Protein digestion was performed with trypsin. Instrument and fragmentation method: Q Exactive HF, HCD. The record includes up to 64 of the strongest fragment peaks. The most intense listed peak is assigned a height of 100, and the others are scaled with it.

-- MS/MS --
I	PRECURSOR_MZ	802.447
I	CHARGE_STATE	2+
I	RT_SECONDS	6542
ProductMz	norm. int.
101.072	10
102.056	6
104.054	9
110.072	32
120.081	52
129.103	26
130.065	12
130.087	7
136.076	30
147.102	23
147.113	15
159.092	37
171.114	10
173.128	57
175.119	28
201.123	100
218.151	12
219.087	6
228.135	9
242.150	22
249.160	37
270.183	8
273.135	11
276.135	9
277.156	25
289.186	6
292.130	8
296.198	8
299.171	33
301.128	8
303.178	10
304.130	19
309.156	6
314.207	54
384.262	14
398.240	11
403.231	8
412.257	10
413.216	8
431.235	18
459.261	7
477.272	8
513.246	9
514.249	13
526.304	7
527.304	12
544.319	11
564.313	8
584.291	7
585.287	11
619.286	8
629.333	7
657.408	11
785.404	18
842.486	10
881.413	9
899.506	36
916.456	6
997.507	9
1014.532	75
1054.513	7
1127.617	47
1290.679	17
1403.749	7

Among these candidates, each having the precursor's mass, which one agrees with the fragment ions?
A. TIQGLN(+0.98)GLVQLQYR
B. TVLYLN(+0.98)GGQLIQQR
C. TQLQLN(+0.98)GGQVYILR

B, i.e. TVLYLN(+0.98)GGQLIQQR. Matched ions (b and y): 1 for A, 14 for B and 1 for C.

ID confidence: near certain, 99%
Marked peaks:
| m/z | ion |
|---|---|
| 201.123 | b2 |
| 1014.532 | y9 |
| 173.128 | a2 |
| 314.207 | b3 |
| 1127.617 | y10 |
| 249.160 | int LY-CO |
| 899.506 | y8 |
| 299.171 | int GQL |
| 136.076 | Y immonium |
| 175.119 | y1 |
| 277.156 | int LY |
| 242.150 | int QL |
| 431.235 | y3 |
| 1290.679 | y11 |
| 544.319 | y4 |
| 657.408 | y5 |
| 412.257 | int GQLI |
| 842.486 | y7 |
| 101.072 | Q immonium |
| 303.178 | y2 |
| 997.507 | y9-NH3 |
| 564.313 | y10²⁺ |
| 296.198 | b3-H2O |
| 477.272 | b4 |
| 459.261 | b4-H2O |